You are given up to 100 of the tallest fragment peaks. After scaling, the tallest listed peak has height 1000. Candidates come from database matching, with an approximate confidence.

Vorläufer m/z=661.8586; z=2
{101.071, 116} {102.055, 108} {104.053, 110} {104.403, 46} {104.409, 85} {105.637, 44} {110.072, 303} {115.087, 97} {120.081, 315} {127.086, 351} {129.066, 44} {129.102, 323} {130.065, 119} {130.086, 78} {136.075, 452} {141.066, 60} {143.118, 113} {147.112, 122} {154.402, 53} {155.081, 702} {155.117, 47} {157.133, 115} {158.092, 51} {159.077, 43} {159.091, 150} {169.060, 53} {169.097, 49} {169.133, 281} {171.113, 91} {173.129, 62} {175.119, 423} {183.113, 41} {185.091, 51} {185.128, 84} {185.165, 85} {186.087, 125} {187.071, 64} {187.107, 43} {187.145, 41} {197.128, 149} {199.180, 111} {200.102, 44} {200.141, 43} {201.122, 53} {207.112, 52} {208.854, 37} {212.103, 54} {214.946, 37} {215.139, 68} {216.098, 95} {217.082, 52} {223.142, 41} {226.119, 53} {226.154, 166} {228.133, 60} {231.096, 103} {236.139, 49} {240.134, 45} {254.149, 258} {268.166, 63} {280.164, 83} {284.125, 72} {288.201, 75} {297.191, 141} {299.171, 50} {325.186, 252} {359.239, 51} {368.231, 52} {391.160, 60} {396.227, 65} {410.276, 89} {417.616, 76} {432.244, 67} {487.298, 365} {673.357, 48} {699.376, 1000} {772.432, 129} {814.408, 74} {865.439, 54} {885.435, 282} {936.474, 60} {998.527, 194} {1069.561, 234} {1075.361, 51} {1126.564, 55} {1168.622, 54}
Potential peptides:
- GPVALADPDAAGLR | 99%
Calculated mass: 1321.6990 Da
Matched intensity: 55%
Neutral mass: 1321.703 Da
Annotated peaks:
mz,ion
101.071,internal AG-CO
127.086,a2
129.066,internal AG
143.118,internal VA-CO
155.081,b2
157.133,internal AL-CO
158.092,y1-NH3
159.077,internal AD-CO
169.133,internal PV-CO
171.113,internal VA
175.119,y1
185.128,internal AL
187.071,internal AD
197.128,internal PV
200.102,internal AAG
226.154,a3
236.139,b3-H2O
254.149,b3
268.166,internal PVA
284.125,internal ADP
288.201,y2
297.191,a4
325.186,b4
487.298,y5
699.376,y7
814.408,y8
885.435,y9
998.527,y10
1069.561,y11
1168.622,y12

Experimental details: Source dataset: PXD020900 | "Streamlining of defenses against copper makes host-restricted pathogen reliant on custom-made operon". Source organism: Bordetella bronchiseptica. Peptides were produced with trypsin as the protease. Instrument | Q Exactive.